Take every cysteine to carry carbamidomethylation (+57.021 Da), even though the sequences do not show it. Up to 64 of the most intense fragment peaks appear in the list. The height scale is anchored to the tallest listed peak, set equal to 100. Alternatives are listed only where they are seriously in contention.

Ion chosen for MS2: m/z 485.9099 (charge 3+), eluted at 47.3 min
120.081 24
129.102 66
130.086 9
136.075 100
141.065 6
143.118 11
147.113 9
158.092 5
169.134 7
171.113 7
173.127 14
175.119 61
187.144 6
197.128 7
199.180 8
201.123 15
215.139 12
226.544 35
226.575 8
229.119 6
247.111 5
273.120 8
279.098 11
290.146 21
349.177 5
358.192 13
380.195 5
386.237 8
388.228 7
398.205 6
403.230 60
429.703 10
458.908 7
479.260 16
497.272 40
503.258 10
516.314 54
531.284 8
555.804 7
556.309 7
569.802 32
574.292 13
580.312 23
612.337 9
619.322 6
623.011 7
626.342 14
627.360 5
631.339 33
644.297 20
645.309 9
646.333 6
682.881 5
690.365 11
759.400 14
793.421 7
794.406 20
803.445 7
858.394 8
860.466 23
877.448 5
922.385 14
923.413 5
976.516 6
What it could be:
1) EGTKVM[Oxidation]YDILDR (almost certain)
Monoisotopic mass: 1454.7075 Da
Precursor error: +0.2 ppm
Measured neutral mass: 1454.708 Da
Fragment matches: y1 at 175.12; y2 at 290.15; y3 at 403.23; y4 at 516.31; y5 at 631.34; y6 at 794.41; y1-NH3 at 158.09; y2-NH3 at 273.12; y8-CH4SO at 976.52; b4-H2O at 398.21; b5-H2O at 497.27; int. DI-CO at 201.12; int. DI at 229.12; int. VM[Oxidation] at 247.11; int. YD at 279.10; int. GTKV at 386.24; Imm-Y at 136.08

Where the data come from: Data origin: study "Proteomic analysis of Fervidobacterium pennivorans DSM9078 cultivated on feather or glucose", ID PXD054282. Biological source: Fervidobacterium pennivorans DSM 9078. Recorded for this sample: strain: DSM 9078; genome: CP003260. Digested with trypsin. Mass spectrometer used: Orbitrap Exploris 480.